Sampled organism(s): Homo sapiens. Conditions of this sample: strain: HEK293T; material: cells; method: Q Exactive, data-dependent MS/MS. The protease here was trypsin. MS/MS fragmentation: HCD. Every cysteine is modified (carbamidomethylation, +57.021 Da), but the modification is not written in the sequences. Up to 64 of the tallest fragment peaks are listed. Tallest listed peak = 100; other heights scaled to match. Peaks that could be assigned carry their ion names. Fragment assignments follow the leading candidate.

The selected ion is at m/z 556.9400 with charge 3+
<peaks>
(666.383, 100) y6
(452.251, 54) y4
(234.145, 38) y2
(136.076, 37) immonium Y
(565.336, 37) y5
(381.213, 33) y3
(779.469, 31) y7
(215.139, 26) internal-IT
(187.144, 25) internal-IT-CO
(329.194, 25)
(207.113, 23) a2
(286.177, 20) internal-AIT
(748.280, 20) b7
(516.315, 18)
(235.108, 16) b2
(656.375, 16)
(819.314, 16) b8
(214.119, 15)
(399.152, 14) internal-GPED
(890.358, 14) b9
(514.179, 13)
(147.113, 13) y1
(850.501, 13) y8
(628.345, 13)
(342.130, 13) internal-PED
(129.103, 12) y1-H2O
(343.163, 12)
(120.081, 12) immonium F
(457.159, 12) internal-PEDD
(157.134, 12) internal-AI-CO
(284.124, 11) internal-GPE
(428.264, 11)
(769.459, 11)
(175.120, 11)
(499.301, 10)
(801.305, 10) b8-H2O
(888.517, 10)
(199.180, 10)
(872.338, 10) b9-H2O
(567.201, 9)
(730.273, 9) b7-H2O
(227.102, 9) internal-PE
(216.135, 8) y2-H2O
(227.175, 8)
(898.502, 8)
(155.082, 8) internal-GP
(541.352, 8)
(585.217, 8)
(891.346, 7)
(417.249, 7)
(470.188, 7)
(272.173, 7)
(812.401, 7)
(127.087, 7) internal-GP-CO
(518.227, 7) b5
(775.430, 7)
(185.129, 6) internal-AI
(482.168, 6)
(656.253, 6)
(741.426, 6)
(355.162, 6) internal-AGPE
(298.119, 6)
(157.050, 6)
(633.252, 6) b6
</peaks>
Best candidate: YAGPEDDAAITLAFSK [0.90]
Modified residues: none
Calculated mass: 1667.8043 Da
Precursor mass error: -3.6 ppm
Share of listed intensity explained: 70%
Taxon: Homo sapiens
Measured neutral mass: 1667.798 Da
Order taken from the database: Y1-A2, G3-E5